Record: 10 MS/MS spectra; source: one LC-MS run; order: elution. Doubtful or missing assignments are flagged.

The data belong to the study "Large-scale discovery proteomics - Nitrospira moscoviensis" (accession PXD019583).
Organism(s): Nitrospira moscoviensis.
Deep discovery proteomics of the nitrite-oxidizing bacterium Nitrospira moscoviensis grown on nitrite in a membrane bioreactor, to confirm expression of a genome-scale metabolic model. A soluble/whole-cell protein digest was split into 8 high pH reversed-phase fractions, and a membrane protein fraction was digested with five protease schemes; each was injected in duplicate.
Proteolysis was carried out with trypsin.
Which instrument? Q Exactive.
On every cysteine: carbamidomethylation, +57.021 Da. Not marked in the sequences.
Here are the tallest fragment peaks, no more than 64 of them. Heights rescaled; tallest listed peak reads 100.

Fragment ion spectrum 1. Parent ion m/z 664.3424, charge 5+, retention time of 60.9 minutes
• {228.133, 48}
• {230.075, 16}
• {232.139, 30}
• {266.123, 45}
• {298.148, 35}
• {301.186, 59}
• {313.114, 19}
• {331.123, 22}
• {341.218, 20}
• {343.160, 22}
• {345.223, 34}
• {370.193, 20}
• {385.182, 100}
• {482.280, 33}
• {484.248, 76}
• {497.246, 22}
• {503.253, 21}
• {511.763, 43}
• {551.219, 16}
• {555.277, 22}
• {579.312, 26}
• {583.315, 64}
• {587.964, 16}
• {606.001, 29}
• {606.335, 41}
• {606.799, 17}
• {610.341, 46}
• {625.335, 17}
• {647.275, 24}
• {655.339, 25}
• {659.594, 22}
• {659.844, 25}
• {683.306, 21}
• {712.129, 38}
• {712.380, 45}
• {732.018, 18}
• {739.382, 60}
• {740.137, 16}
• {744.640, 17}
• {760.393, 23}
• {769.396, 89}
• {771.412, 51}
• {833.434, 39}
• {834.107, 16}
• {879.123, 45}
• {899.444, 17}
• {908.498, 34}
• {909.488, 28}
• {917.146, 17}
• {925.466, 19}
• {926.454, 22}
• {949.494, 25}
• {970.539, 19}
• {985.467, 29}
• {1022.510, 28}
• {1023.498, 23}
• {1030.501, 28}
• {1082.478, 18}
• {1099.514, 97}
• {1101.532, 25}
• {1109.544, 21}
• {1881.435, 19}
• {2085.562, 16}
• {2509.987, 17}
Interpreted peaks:
ion	m/z
y2	232.139
y3	345.223
y4	482.280
y5	610.341
y6	739.382
y6²⁺	370.193
y7	925.466
y8	1022.510
y8²⁺	511.763
y9	1109.544
y9²⁺	555.277
y16²⁺	908.498
y16³⁺	606.001
y21³⁺	771.412
y23³⁺	833.434
y24³⁺	879.123
b2	228.133
b3	343.160
y8-NH3²⁺	503.253
y16³⁺ isotope	606.335
Ranked matches: {"LNDEPIHAN[+0.9840]GRPADARPVIAVSPWEQHLGR picked at isotope +1": "strong"}
Chemical formula: C145H226N46O44; Calculated monoisotopic mass: 3315.6861 Da; Protein: Putative Inositol-phosphate phosphatase (NITMOv2_4820, A0A0K2GJQ6); Residues whose order the peaks leave open: L1-N2, E4-I6, A8-N9, G10-D14, A15-V21, G29-R30

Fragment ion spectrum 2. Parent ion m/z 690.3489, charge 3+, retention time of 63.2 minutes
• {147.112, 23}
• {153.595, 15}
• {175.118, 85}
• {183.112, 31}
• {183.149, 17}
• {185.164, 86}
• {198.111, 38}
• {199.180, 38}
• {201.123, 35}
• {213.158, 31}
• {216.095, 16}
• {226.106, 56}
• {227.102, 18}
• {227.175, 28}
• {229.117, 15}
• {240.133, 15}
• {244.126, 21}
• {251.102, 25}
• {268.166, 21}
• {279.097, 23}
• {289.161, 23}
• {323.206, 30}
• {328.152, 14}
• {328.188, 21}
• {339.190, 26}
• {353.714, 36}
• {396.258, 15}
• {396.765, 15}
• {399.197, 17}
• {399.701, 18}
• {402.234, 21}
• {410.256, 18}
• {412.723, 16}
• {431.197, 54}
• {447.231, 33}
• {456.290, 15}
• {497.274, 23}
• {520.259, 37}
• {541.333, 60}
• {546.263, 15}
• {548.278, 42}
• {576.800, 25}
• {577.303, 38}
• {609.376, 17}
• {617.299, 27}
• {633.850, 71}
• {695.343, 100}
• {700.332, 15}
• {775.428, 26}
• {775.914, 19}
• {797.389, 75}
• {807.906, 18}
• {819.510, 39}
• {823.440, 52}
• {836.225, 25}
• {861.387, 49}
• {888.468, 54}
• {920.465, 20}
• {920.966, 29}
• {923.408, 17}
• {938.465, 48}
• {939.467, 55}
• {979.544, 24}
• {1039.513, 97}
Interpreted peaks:
ion	m/z
y1	175.118
y2	289.161
y4	546.263
y5	617.299
y7	861.387
y7²⁺	431.197
y15²⁺	920.465
b2	229.117
y6-CH4SO	700.332
y7-CH4SO	797.389
y7-CH4SO²⁺	399.197
y15-CH4SO²⁺	888.468
b16-H2O²⁺	938.465
a2	201.123
y7-CH4SO²⁺ isotope	399.701
y15²⁺ isotope	920.966
Ranked matches: {"IDPELRLPLCPM[+15.9949]AQENR picked at isotope +1": "moderate"}

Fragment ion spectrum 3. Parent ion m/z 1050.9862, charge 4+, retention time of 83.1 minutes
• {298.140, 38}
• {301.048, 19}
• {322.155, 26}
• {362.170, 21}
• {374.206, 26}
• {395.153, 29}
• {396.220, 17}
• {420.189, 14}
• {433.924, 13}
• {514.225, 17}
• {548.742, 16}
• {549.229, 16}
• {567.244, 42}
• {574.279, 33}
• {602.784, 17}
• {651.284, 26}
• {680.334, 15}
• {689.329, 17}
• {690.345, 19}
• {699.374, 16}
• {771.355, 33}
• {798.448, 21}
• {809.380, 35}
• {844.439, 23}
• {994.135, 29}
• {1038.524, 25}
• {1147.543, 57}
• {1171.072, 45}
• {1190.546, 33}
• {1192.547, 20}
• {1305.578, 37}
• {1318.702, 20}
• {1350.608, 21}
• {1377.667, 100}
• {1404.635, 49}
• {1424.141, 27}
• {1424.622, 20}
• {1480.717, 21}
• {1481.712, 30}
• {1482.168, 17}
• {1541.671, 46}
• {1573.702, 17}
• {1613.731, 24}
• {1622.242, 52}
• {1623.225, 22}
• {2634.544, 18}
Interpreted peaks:
ion	m/z
y4	514.225
y5	651.284
y10	1147.543
y10²⁺	574.279
y13	1480.717
y20²⁺	1192.547
y23²⁺	1350.608
y24²⁺	1424.141
y27²⁺	1573.702
y28²⁺	1622.242
y28-NH3²⁺	1613.731
b4-H2O	395.153
b6-H2O	567.244
internal PEA	298.140
internal TPY	362.170
internal PYL	374.206
y13 isotope	1481.712
Ranked matches: {"EGPEATPYLPN[+0.9840]AIFTTNPYCRPDDYGIPVTAQHHDDK": "moderate", "EGPEATPYLPNAIFTTNPYCRPDDYGIPVTAQHHDDK picked at isotope +1": "very weak"}
A deamidated peptide is hard to tell from a heavier isotope of the unmodified one.
Protein: Putative Nitrite oxidoreductase, alpha subunit (NITMOv2_4033, A0A0K2GIJ5)

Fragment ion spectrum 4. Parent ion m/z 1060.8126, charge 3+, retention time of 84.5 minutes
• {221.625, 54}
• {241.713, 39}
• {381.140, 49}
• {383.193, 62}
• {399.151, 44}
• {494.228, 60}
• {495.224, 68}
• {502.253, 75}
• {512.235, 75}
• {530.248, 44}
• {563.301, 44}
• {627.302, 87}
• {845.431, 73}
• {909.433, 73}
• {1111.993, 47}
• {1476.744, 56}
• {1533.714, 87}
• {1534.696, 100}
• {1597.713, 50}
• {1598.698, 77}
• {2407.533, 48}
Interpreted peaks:
ion	m/z
y5	627.302
y8	909.433
y9²⁺	512.235
y14	1597.713
y19²⁺	1111.993
b5	530.248
y5-CH4SO	563.301
y8-CH4SO	845.431
y14-CH4SO	1533.714
b4-H2O	399.151
a5	502.253
internal PSYF	495.224
Ranked matches: {"EAESILAQNPSYFMPDQFSNPANPAM[+15.9949]HR picked at isotope +2": "weak"}

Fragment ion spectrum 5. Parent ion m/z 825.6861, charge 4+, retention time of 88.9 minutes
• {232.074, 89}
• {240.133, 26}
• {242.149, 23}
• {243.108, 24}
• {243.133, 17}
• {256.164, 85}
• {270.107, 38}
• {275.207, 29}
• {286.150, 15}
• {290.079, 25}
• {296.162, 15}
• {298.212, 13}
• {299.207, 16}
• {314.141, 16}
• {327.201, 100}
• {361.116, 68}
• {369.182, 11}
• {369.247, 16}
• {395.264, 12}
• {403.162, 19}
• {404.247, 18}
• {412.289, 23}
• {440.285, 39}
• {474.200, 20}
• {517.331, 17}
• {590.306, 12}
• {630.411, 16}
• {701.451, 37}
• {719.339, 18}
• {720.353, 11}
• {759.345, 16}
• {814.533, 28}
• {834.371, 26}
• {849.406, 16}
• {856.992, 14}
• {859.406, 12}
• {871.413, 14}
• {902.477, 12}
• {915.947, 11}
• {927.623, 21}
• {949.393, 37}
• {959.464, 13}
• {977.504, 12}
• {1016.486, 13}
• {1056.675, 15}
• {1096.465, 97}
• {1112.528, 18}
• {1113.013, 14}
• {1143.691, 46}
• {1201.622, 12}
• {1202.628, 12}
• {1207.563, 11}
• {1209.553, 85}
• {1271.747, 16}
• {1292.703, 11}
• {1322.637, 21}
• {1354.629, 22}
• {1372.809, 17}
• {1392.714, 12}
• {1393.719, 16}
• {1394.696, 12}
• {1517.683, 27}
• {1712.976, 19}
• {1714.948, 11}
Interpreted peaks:
ion	m/z
y2	275.207
y3	404.247
y4	517.331
y5	630.411
y6	701.451
y7	814.533
y8	927.623
y9	1056.675
y10	1143.691
y11	1271.747
y12	1372.809
y16	1712.976
y16²⁺	856.992
b2	232.074
b3	361.116
b4	474.200
b9-H2O	959.464
b21-H2O²⁺	1112.528
b21-NH3²⁺	1113.013
internal PAA	240.133
internal LAG	242.149
internal LLA	298.212
internal CEL	403.162
Ranked matches: {"ACELAGIYVDDHKLPAATTQSELLALIEKK picked at isotope +2": "very strong"}
Chemical formula: C146H241N37O47S; Calculated monoisotopic mass: 3296.7326 Da; Protein: Bifunctional protein FolD (folD, A0A0K2G8C4); Residues whose order the peaks leave open: A1-C2, A5-L14, P15-T18

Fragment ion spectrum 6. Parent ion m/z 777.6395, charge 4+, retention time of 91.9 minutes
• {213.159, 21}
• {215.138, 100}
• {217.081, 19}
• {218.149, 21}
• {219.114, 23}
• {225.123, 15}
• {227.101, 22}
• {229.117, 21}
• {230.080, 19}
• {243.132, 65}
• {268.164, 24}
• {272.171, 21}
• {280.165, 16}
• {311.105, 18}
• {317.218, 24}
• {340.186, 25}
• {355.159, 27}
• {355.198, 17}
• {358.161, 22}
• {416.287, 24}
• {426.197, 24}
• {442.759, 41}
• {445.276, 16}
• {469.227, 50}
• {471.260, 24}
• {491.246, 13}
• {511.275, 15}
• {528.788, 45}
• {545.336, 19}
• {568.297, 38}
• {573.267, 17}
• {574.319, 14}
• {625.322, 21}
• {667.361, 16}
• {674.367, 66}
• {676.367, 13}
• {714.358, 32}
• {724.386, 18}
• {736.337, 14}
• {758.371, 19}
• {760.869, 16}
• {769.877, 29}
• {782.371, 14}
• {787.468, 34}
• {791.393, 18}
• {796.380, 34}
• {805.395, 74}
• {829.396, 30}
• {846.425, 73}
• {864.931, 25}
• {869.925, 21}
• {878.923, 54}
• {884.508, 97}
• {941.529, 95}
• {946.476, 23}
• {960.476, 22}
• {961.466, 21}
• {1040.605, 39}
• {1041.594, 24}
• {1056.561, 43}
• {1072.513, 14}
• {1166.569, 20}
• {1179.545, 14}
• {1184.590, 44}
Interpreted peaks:
ion	m/z
y2	218.149
y3	317.218
y4	416.287
y5	545.336
y6	674.367
y7	787.468
y8	884.508
y8²⁺	442.759
y9	941.529
y9²⁺	471.260
y10	1040.605
b2	243.132
b10	1184.590
b13²⁺	769.877
b14²⁺	805.395
b15²⁺	878.923
b16²⁺	960.476
b2-H2O	225.123
b10-H2O	1166.569
b13-H2O²⁺	760.869
b14-H2O²⁺	796.380
b15-H2O²⁺	869.925
a2	215.138
internal AF	219.114
internal PE	227.101
internal LD	229.117
internal GPI	268.164
internal YM[+15.9949]	311.105
internal LPE	340.186
internal PEQ	355.159
internal EEV	358.161
internal PEQA	426.197
internal PIEE	469.227
internal PIEEV	568.297
internal PEQAF	573.267
internal PIEEVV	667.361
Ranked matches: {"EILDGKYDHLPEQAFYM[+15.9949]VGPIEEVVAK picked at isotope +1": "very strong"}
Chemical formula: C142H216N32O44S; Calculated monoisotopic mass: 3105.5369 Da; Protein: ATP synthase subunit beta (atpD, A0A0K2G7Z8); Residues whose order the peaks leave open: E1-I2, L3-L10, P11-Q13, A26-K27

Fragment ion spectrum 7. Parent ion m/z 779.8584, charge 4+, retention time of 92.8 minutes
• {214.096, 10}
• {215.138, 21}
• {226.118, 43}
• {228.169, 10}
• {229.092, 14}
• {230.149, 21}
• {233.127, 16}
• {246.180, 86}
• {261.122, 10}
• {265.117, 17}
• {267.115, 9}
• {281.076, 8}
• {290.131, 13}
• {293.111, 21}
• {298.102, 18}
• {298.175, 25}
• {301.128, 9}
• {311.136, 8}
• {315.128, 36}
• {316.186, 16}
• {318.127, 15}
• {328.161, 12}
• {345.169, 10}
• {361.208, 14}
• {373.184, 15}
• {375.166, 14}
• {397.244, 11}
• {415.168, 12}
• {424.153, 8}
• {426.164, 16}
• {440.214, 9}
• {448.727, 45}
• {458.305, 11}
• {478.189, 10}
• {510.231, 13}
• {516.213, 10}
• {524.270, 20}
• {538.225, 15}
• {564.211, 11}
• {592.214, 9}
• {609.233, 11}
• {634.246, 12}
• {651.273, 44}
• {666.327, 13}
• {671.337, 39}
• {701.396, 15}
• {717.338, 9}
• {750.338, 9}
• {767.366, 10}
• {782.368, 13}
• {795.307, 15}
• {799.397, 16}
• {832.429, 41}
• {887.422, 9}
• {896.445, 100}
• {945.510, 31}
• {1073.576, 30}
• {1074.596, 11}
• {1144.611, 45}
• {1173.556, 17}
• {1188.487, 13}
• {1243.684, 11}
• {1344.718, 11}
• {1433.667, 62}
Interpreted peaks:
ion	m/z
y2	246.180
y3	361.208
y4	524.270
y5	671.337
y6	799.397
y7	896.445
y7²⁺	448.727
y10	1173.556
y12	1433.667
y12²⁺	717.338
b3	315.128
b4	478.189
b5	609.233
b6	795.307
y2-H2O	228.169
y6-NH3	782.368
y7-NH3²⁺	440.214
y15-H2O²⁺	887.422
b3-NH3	298.102
internal PQ	226.118
internal NN	229.092
internal TK	230.149
internal PY-CO	233.127
internal PY	261.122
internal EY-CO	265.117
internal MW-CO	290.131
internal EY	293.111
internal FY	311.136
internal MW	318.127
internal NNV	328.161
internal PQF	373.184
internal PYGG	375.166
internal EYM	424.153
internal FYD	426.164
internal PYGGY	538.225
internal MWW[+15.9949]N	634.246
internal PQFYD	651.273
internal PQFYDV	750.338
Ranked matches: {"GQEYMWW[+15.9949]NNVETKPYGGYPQFYDVK picked at isotope +1": "moderate", "GQEYMW[+15.9949]WNNVETKPYGGYPQFYDVK picked at isotope +1": "very weak"}
The peaks do not settle the modification site.

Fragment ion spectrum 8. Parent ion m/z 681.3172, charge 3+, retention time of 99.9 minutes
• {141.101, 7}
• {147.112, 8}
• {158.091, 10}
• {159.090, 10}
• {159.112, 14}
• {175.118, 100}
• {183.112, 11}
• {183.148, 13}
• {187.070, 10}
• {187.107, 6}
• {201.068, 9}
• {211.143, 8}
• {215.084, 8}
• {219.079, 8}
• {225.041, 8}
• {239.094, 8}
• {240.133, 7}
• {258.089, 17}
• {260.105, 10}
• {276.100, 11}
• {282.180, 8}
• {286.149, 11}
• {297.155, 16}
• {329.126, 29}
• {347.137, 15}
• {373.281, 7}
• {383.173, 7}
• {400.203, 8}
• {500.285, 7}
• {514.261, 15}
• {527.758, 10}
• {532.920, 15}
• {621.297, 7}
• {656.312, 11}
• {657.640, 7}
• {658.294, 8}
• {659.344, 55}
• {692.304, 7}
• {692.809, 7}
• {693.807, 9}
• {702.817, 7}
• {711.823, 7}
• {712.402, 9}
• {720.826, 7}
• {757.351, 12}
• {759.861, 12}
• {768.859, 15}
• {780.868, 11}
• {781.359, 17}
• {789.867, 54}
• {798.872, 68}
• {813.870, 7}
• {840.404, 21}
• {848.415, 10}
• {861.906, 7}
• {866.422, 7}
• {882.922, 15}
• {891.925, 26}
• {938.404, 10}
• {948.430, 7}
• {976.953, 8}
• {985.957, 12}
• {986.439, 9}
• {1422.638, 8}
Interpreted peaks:
ion	m/z
y1	175.118
y6	659.344
y11²⁺	658.294
y12²⁺	693.807
y14²⁺	798.872
y15²⁺	848.415
y16²⁺	891.925
y18²⁺	985.957
y18³⁺	657.640
b3	260.105
b4	347.137
y1-NH3	158.091
y2-H2O	286.149
y4-NH3	514.261
y14-H2O²⁺	789.867
y16-H2O²⁺	882.922
y17-H2O²⁺	948.430
y18-H2O²⁺	976.953
b4-H2O	329.126
internal SV-CO	159.112
internal PI-CO	183.148
internal SV	187.107
internal MS-H2O	201.068
internal PI	211.143
internal MS	219.079
internal GMS-H2O	258.089
internal GMS	276.100
internal PIA	282.180
internal PIAFA	500.285
imm W	159.090
Ranked matches: {"AGMSVPIAFAVWDGANIER plus a calcium ion in place of two protons (+37.947 Da), site not determined": "weak"}

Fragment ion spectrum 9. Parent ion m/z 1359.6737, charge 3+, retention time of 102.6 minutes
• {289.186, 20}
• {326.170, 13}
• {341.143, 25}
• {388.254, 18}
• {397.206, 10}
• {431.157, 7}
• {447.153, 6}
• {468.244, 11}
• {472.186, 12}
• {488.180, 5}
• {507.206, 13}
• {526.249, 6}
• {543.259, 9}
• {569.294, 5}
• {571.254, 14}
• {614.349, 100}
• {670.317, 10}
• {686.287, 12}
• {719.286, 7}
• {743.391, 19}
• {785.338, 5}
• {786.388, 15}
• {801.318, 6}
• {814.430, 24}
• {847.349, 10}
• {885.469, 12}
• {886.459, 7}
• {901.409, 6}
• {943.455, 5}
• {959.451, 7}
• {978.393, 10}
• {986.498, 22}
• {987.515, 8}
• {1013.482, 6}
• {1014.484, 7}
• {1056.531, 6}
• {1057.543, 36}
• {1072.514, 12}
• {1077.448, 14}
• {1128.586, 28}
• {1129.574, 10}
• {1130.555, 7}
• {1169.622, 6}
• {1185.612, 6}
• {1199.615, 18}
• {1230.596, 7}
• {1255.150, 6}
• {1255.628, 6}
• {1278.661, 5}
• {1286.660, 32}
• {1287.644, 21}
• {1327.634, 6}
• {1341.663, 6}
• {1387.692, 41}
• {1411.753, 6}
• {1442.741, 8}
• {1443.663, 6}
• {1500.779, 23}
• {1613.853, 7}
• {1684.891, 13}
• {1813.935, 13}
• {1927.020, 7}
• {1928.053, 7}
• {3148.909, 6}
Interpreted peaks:
ion	m/z
y3	289.186
y4	388.254
y6	614.349
y7	743.391
y8	814.430
y9	885.469
y10	986.498
y11	1057.543
y12	1128.586
y13	1199.615
y14	1286.660
y15	1387.692
y16	1500.779
y17	1613.853
y18	1684.891
y19	1813.935
y20	1927.020
b4	507.206
b6	719.286
b7	847.349
b8	978.393
b9	1077.448
internal PEV	326.170
internal PDQ	341.143
internal PEVA	397.206
internal PM[+15.9949]SD	447.153
internal PEVAA	468.244
internal PDQM	472.186
internal PDQMV	571.254
internal PDQMVV	670.317
Ranked matches: {"YLDDPDQMVVSVAAPM[+15.9949]SDAKLEALLTSAAATAAEPEVAAK picked at isotope +1": "weak", "YLDDPDQM[+15.9949]VVSVAAPMSDAKLEALLTSAAATAAEPEVAAK picked at isotope +1": "very weak"}
The peaks do not settle the modification site.
Protein: Large ribosomal subunit protein bL25 (rplY, A0A0K2G7Z5)

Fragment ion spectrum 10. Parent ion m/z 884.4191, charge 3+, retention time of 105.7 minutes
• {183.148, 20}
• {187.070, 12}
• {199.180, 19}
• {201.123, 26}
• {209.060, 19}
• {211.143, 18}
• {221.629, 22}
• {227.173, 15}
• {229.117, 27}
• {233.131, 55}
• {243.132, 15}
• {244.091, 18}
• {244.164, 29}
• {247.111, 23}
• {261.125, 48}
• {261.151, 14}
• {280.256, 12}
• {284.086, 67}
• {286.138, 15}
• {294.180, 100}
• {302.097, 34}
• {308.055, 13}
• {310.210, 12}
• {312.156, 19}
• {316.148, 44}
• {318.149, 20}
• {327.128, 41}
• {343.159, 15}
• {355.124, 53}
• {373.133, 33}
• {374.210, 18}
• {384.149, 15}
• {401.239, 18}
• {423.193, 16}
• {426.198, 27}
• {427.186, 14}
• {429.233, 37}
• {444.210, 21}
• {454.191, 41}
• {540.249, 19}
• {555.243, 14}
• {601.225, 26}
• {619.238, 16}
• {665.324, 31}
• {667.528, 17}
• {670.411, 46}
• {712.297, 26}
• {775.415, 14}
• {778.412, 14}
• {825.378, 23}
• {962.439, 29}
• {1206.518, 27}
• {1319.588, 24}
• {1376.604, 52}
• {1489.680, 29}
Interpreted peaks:
ion	m/z
y2	294.180
y4	540.249
y6	712.297
y7	825.378
y8	962.439
y10	1206.518
y11	1319.588
y12	1376.604
y13	1489.680
b2	187.070
b3	302.097
b4	373.133
b6	619.238
b3-H2O	284.086
b4-H2O	355.124
b5-H2O	454.191
b6-H2O	601.225
internal IL-CO	199.180
internal LS	201.123
internal IL	227.173
internal DI	229.117
internal M[+15.9949]I-CO	233.131
internal LE	243.132
internal GDA	244.091
internal VM[+15.9949]	247.111
internal M[+15.9949]I	261.125
internal DAV	286.138
internal LSD	316.148
internal AVM[+15.9949]	318.149
internal GDAV	343.159
internal M[+15.9949]IL	374.210
internal DHLG	423.193
internal ILSD	429.233
Ranked matches: {"EGDAVM[+15.9949]ILSDILGLEDHLGDMDFK picked at isotope +2": "very strong"}
Chemical formula: C114H181N27O41S2; Calculated monoisotopic mass: 2648.2350 Da; Protein: Polyribonucleotide nucleotidyltransferase (pnp, A0A0K2GJQ2); Residues whose order the peaks leave open: E1-G2, V5-M6, I7-I11, E15-D16, G19-D20, M21-D22, F23-K24